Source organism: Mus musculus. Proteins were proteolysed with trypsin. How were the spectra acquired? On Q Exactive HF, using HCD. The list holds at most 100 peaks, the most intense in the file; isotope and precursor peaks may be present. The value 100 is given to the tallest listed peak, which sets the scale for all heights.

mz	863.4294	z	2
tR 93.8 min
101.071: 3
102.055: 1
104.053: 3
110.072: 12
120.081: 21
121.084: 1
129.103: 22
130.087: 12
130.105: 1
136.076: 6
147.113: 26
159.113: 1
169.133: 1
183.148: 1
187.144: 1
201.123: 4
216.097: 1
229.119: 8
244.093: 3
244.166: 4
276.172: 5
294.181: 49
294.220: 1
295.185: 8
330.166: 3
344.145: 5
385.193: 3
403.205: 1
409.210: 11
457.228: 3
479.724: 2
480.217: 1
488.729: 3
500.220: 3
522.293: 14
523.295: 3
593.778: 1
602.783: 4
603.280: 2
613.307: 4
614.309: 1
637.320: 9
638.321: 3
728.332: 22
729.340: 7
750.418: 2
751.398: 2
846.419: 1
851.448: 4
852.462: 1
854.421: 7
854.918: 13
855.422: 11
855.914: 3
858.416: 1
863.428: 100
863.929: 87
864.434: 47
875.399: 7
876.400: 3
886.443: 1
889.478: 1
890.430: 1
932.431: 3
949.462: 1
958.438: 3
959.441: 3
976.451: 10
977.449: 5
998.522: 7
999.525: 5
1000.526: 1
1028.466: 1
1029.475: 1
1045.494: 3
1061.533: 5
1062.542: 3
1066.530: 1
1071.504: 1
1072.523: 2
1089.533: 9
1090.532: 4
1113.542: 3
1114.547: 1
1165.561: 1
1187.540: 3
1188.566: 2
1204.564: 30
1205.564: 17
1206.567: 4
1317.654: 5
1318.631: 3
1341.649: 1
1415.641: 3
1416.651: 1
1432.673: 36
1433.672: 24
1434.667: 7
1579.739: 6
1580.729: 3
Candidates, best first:
  NNRDLDFTIDLDFK - 99%
Modifications: none; Calculated monoisotopic mass: 1724.8370 Da; Error: +4.2 ppm; Organism: Mus musculus; Observed mass: 1724.844 Da; Order not fixed by the main ion series: N1-R3
Marked peaks: 863.428 p++, 863.929 p++ iso1, 294.181 y2, 864.434 p++ iso2, 1432.673 b12, 1204.564 b10, 147.113 y1, 1433.672 b12 iso1, 728.332 b6, 129.103 y1-H2O, 120.081 Imm-F, 1205.564 b10 iso1, 522.293 y4, 854.918 p-NH3++, 130.087 y1-NH3, 409.210 y3, 855.422 p-NH3++ iso1, 976.451 b8, 1089.533 b9, 637.320 y5, 295.185 y2 iso1, 229.119 int DL, 1434.667 b12 iso2, 998.522 y8, 875.399 b7, 854.421 p-H2O++, 729.340 b6 iso1, 1579.739 b13, 999.525 y8 iso1, 344.145 int DLD, 1317.654 b11, 977.449 b8 iso1, 1061.533 a9, 276.172 y2-H2O, 602.783 b10++, 1206.567 b10 iso2, 201.123 int DL-CO, 613.307 b5, 851.448 y7, 1090.532 b9 iso1, 523.295 y4 iso1, 1415.641 b12-NH3, 1187.540 b10-NH3, 330.166 int TID, 488.729 b8++, 876.400 b7 iso1, 385.193 b3, 959.441 b8-H2O iso1, 1113.542 y9, 500.220 b4, 638.321 y5 iso1, 457.228 int IDLD, 1062.542 a9 iso1, 958.438 b8-H2O, 479.724 b8-H2O++, 603.280 b10++ iso1, 130.105 y1-H2O iso1, 1114.547 y9 iso1, 1341.649 y11, 1416.651 b12-NH3 iso1, 593.778 b10-H2O++, 1000.526 y8 iso2, 121.084 Imm-F iso1, 480.217 b8-NH3++, 614.309 b5 iso1